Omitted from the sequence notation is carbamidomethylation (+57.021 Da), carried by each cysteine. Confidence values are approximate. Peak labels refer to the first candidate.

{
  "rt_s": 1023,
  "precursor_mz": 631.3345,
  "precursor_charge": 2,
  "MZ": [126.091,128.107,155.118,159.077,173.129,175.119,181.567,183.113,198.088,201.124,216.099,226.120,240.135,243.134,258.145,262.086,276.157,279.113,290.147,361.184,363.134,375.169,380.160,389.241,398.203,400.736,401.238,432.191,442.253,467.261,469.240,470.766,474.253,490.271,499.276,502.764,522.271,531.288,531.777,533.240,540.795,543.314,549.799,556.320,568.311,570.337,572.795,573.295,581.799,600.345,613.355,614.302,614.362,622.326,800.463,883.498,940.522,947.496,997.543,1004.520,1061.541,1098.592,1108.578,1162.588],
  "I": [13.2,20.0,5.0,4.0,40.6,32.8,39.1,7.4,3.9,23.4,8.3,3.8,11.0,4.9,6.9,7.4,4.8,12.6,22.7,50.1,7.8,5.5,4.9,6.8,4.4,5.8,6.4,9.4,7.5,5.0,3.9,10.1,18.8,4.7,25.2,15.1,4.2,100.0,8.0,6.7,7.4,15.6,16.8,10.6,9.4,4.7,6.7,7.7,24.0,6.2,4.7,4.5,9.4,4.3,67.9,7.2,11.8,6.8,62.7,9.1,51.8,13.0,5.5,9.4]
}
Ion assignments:
126.091  Imm-K(ac)-NH3
159.077  int TG
173.129  a2
175.119  y1
183.113  b2-H2O
198.088  int TGG-H2O
201.124  b2
216.099  int TGG
240.135  b3-H2O
258.145  b3
262.086  int GGM[+15.9949]
290.147  y2
361.184  y3
363.134  int TGGM[+15.9949]
375.169  int GM[+15.9949]K[+42.0106]
398.203  b5-CH4SO
400.736  y6 2+
432.191  int GGM[+15.9949]K[+42.0106]
442.253  y7-CH4SO 2+
470.766  y8-CH4SO 2+
474.253  y7 2+
502.764  y8 2+
522.271  y9-H2O 2+
531.288  y4
549.799  y10-CH4SO 2+
568.311  b6-CH4SO
572.795  y10-H2O 2+
573.295  y10-H2O 2+ M+1
581.799  y10 2+
614.302  b6-H2O
622.326  p-H2O 2+
800.463  y6
883.498  y7-CH4SO
940.522  y8-CH4SO
947.496  y7
997.543  y9-CH4SO
1004.520  y8
1061.541  y9
1098.592  y10-CH4SO
1162.588  y10
First choice: VTGGM[+15.9949]K[+42.0106]VK[+42.0106]ADR (confidence 90%)
Chemical formula: C52H92N16O18S
Precursor mass error: +3.8 ppm
Cleavages seen: 9 of 10
Neutral mass: 1260.654 Da
Order not fixed by the main ion series: K6-V7

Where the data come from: Taxon: Saccharomyces cerevisiae. Recorded for this sample: material: cells; medium: medium lacking leucine and uracil. The proteins had been digested by trypsin. The spectra come from Orbitrap Eclipse, and fragmentation was by HCD.